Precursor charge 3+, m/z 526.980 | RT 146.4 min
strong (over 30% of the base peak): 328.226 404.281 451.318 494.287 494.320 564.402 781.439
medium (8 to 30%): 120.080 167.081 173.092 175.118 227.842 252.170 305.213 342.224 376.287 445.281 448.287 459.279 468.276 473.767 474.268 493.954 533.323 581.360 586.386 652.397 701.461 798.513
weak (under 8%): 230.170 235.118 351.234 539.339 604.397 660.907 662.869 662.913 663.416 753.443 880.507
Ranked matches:
* [+304.2071]-VLS[+79.9663]PPHIK[+304.2071]: high, 99%
Mods: a TMTpro tag on the N-terminus, phosphorylation on S3 and a TMTpro tag on K8 | Calculated mass: 1577.9192 Da | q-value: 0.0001 | Protein: Ubiquitin-associated protein 1 (UBAP1, Q9NZ09) | Position in protein: 144-151 | Organism: Homo sapiens | Neutral mass: 1577.918 Da
Peak assignments: 305.21 is intact tag | 351.23 is y3++ | 376.29 is a1 | 404.28 is b1 | 448.29 is y5++ | 451.32 is y1 | 459.28 is b6-H3PO4++ | 494.32 is parent-H3PO4+++ | 539.34 is y7-H3PO4++ | 564.40 is y2 | 586.39 is b3-H3PO4 | 701.46 is y3 | 798.51 is y4

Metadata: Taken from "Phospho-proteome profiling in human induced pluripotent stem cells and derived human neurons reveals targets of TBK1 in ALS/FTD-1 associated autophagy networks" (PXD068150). The sample was obtained from Homo sapiens. Conditions of this sample: method: TMTpro 18-plex, Orbitrap HCD MS2. The proteins had been digested by trypsin. Fragmented using HCD.